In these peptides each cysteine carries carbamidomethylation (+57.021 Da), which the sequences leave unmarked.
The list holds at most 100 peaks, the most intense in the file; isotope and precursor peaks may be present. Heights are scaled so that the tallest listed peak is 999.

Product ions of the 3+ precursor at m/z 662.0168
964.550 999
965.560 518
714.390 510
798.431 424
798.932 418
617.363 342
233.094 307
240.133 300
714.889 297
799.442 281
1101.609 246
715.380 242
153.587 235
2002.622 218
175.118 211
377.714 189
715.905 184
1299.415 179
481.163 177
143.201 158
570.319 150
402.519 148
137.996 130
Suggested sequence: MEKPAPTQHPIHELLSR
Match confidence: fairly confident, 90%
Modifications: none; Calculated mass: 1983.0360 Da; Mass error: -3.7 ppm; Residues whose order the peaks leave open: M1-K3, P4-A5, P6-Q8, P10-I11, E13-S16
Peak assignments: 175.118 y1, 233.094 a2, 377.714 y6^2+, 617.363 y5, 714.390 y12^2+, 714.889 y12^2+ isotope, 798.431 y14^2+, 798.932 y14^2+ isotope, 964.550 y8, 965.560 y8 isotope, 1101.609 y9

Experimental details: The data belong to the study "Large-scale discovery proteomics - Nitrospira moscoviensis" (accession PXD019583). The sample derives from Nitrospira moscoviensis. The sample: run type: fraction series; strain: M-1; genome: NZ_CP011801.1; material: cells; medium: NOB mineral salts medium with nitrite; setting: membrane bioreactor, steady state; extract: soluble protein fraction, high pH reversed-phase fractionated; fraction: high pH fraction 6. Digestion of the proteins employed trypsin. Spectra were acquired on Q Exactive.